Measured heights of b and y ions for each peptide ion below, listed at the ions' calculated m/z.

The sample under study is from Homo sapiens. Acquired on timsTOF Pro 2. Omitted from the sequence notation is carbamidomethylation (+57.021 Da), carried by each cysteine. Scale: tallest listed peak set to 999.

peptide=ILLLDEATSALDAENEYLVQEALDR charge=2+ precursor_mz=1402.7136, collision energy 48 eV
[603.310,480] [y(5)] [731.368,708] [y(6)] [768.450,999] [b(7)] [830.437,873] [y(7)] [943.521,696] [y(8)]
[1027.567,607] [b(10)] [1140.651,771] [b(11)] [1255.678,746] [b(12)] [1478.712,670] [y(12)]

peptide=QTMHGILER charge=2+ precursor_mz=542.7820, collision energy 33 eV
[304.162,707] [y(2)] [417.246,808] [y(3)] [530.330,584] [y(4)] [587.351,999] [y(5)] [668.318,415] [b(6)]
[724.410,651] [y(6)] [855.451,449] [y(7)]

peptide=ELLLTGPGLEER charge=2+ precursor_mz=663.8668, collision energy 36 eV
[243.134,549] [b(2)] [304.162,229] [y(2)] [356.218,999] [b(3)] [433.204,201] [y(3)] [546.288,61] [y(4)]
[570.350,213] [b(5)] [603.310,217] [y(5)] [700.362,565] [y(6)] [757.384,799] [y(7)] [781.445,233] [b(8)]
[858.432,332] [y(8)] [971.516,459] [y(9)] [1084.600,336] [y(10)] [1152.615,201] [b(11)]

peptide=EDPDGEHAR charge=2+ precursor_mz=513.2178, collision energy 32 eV
[246.156,392] [y(2)] [383.215,783] [y(3)] [512.258,935] [y(4)] [514.178,152] [b(5)] [569.279,647] [y(5)]
[684.306,999] [y(6)] [781.359,551] [y(7)]

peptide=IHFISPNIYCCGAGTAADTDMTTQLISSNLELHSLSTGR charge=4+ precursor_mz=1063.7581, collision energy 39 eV
[398.219,379] [b(3)] [511.303,478] [b(4)] [543.293,515] [b(9)²⁺] [598.335,360] [b(5)] [731.834,348] [b(12)²⁺]
[757.402,62] [y(14)²⁺] [767.352,509] [b(13)²⁺] [846.387,323] [b(15)²⁺] [881.906,515] [b(16)²⁺] [917.424,410] [b(17)²⁺]
[922.515,341] [b(8)] [979.021,199] [y(18)²⁺] [1025.462,379] [b(19)²⁺] [1085.578,360] [b(9)] [1102.055,304] [y(20)²⁺]
[1112.606,136] [y(10)] [1152.579,310] [y(21)²⁺] [1210.092,583] [y(22)²⁺] [1245.609,316] [b(10)] [1245.611,999] [y(23)²⁺]
[1360.164,205] [y(26)²⁺] [1405.639,279] [b(11)] [1424.193,205] [y(28)²⁺]

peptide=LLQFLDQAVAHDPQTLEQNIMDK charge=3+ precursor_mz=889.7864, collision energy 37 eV
[227.175,567] [b(2)] [355.234,541] [b(3)] [393.180,896] [y(3)] [502.302,999] [b(4)] [506.264,135] [y(4)]
[546.274,483] [y(9)²⁺] [615.386,239] [b(5)] [618.840,483] [b(11)²⁺] [658.829,425] [y(11)²⁺] [676.354,445] [b(12)²⁺]
[730.413,303] [b(6)] [748.366,496] [y(6)] [784.872,419] [y(13)²⁺] [788.910,322] [b(14)²⁺] [820.391,651] [y(14)²⁺]
[869.925,135] [y(15)²⁺] [877.408,361] [y(7)] [905.444,464] [y(16)²⁺] [929.509,264] [b(8)] [960.497,361] [b(17)²⁺]
[969.473,419] [y(17)²⁺] [990.492,406] [y(8)] [1026.986,921] [y(18)²⁺] [1028.578,342] [b(9)] [1081.547,354] [b(19)²⁺]
[1083.528,470] [y(19)²⁺] [1091.540,232] [y(9)] [1138.089,122] [b(20)²⁺] [1157.063,722] [y(20)²⁺] [1203.610,741] [b(21)²⁺]
[1219.599,245] [y(10)] [1221.092,741] [y(21)²⁺] [1277.634,567] [y(22)²⁺] [1316.651,155] [y(11)] [1431.678,297] [y(12)]
[1639.774,161] [y(14)]

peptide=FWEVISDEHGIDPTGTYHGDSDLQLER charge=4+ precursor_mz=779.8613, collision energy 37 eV
[304.162,278] [y(2)] [334.155,999] [b(2)] [417.246,196] [y(3)] [463.198,788] [b(3)] [545.304,259] [y(4)]
[562.266,466] [b(4)] [585.281,374] [y(10)²⁺] [657.312,196] [b(11)²⁺] [658.388,355] [y(5)] [666.813,252] [y(11)²⁺]
[675.350,33] [b(5)] [714.825,363] [b(12)²⁺] [717.336,215] [y(12)²⁺] [745.847,222] [y(13)²⁺] [773.415,170] [y(6)]
[796.371,174] [y(14)²⁺] [844.897,870] [y(15)²⁺] [860.447,407] [y(7)] [877.409,355] [b(7)] [902.411,266] [y(16)²⁺]
[958.953,252] [y(17)²⁺] [975.474,337] [y(8)] [987.464,470] [y(18)²⁺] [1032.496,555] [y(9)] [1055.993,374] [y(19)²⁺]
[1120.514,248] [y(20)²⁺] [1169.555,252] [y(10)] [1178.028,215] [y(21)²⁺] [1200.532,85] [b(10)] [1221.544,363] [y(22)²⁺]
[1278.086,222] [y(23)²⁺] [1327.620,155] [y(24)²⁺] [1332.618,78] [y(11)] [1433.666,170] [y(12)] [1683.765,118] [b(15)]

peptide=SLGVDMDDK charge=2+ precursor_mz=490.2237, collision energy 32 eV
[258.145,417] [b(3)] [262.140,527] [y(2)] [377.167,554] [y(3)] [508.207,999] [y(4)] [623.234,725] [y(5)]
[779.324,965] [y(7)]

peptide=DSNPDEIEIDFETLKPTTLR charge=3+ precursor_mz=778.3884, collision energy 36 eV
[317.109,795] [b(3)] [529.814,907] [y(9)²⁺] [587.351,714] [y(5)] [603.348,887] [y(10)²⁺] [715.446,683] [y(6)]
[717.404,622] [y(12)²⁺] [771.316,571] [b(7)] [781.925,999] [y(13)²⁺] [828.530,92] [y(7)] [838.467,999] [y(14)²⁺]
[902.988,214] [y(15)²⁺] [929.578,347] [y(8)] [960.502,673] [y(16)²⁺] [1009.028,958] [y(17)²⁺] [1013.442,102] [b(9)]
[1058.620,560] [y(9)] [1066.050,560] [y(18)²⁺] [1205.689,601] [y(10)] [1320.716,92] [y(11)]

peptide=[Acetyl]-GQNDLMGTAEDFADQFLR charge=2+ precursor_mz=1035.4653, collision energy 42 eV
[435.271,582] [y(3)] [457.168,944] [b(4)] [570.252,801] [b(5)] [678.357,241] [y(5)] [701.292,779] [b(6)]
[749.394,999] [y(6)] [758.314,483] [b(7)] [859.361,362] [b(8)] [896.462,241] [y(7)] [1011.489,560] [y(8)]
[1059.441,461] [b(10)] [1140.532,99] [y(9)] [1312.617,472] [y(11)] [1369.638,538] [y(12)] [1500.679,99] [y(13)]

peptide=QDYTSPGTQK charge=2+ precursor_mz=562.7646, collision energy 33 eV
[275.171,680] [y(2)] [530.293,125] [y(5)] [617.325,749] [y(6)] [718.373,361] [y(7)] [881.436,721] [y(8)]
[996.463,999] [y(9)]